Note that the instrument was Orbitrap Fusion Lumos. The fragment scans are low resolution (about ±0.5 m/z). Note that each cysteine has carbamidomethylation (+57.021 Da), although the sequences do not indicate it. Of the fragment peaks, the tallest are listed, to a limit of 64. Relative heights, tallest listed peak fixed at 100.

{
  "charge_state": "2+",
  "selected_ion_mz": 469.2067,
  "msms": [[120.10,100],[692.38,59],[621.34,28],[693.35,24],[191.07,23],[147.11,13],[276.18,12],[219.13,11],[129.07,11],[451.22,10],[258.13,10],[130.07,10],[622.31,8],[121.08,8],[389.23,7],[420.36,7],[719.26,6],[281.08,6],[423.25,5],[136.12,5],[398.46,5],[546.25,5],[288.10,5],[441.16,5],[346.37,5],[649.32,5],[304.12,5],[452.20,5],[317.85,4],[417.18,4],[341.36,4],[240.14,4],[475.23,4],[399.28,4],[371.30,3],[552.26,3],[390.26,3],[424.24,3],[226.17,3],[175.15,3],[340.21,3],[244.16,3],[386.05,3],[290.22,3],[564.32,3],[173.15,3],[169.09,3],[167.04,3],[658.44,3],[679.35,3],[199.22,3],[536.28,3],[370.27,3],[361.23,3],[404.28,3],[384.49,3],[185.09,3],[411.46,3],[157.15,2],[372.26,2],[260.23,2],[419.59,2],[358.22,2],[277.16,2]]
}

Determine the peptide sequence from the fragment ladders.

The 2+ precursor ion, m/z 469.2067, has neutral mass 936.399 Da.

y series | from C-terminus | start H2O + H+ (19.018):
y1 147.11: +128.09 = K/Q
y2 276.18: +129.07 = E
y3 389.23: +113.05 = L/I
y4 552.26: +163.03 = Y
y? 719.26: +167.00 = a gap, not read here
From the end of the y ladder to the whole peptide (MH+): 218.15 = possibly A + F, or A + M(+15.99), or M + S

Reading the b ions from the N-terminus, with a proton (1.007) as the start:
b2 219.13: +218.12 = possibly A + F, or A + M(+15.99), or M + S
b? 386.05: +166.92 = a gap, not read here

Together the steps give [gap 218.12][gap 166.92]YLE(K/Q), with each open stretch written as its mass. L = Leu or Ile.

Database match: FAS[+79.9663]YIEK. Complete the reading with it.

218.12: FA, 218.106 by calculation
166.92: S[+79.9663], 166.998 by calculation
Peptide mass: 936.399 Da (calculated).

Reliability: 99%
Matched peaks:
y(1)-H2O: 129.07
immonium Y: 136.12
y(1): 147.11
a(2): 191.07
b(2): 219.13
y(2)-H2O: 258.13
y(2): 276.18
b(3)-H3PO4: 288.10
b(3): 386.05
y(3): 389.23
b(4)-H3PO4: 451.22
y(4): 552.26
b(5)-H3PO4: 564.32
y(5)-H3PO4: 621.34
y(5)-H3PO4 M+1: 622.31
y(6)-H3PO4: 692.38
y(5): 719.26